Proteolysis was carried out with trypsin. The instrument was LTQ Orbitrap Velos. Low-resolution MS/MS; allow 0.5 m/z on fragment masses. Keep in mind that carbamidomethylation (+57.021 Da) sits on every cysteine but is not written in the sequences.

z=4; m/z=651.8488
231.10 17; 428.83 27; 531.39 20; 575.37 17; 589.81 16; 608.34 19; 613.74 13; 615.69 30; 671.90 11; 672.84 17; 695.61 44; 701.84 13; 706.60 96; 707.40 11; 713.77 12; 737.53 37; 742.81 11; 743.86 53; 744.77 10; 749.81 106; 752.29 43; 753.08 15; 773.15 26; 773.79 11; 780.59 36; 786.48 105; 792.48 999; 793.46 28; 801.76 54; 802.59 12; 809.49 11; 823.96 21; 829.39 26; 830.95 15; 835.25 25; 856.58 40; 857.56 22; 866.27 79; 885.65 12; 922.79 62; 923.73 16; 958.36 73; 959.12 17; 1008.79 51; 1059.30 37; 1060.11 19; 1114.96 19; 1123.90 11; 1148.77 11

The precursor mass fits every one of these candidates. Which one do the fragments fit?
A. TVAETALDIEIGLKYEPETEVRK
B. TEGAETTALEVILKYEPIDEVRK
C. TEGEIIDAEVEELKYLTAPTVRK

The answer is B, TEGAETTALEVILKYEPIDEVRK. The number of matched b and y ions is 7 for A, 22 for B and 10 for C.

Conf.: 99%
Fragment matches:
856.58 y7
428.83 y7 2+
695.61 y11 2+
752.29 y12 2+
922.79 y15 2+
615.69 y15 3+
958.36 y16 2+
1008.79 y17 2+
1059.30 y18 2+
706.60 y18 3+
749.81 y19 3+
773.15 y20 3+
835.25 y22 3+
786.48 y21-H2O 3+ or y21-NH3 3+
792.48 y21 3+ or y13-H2O 2+
857.56 y7 iso1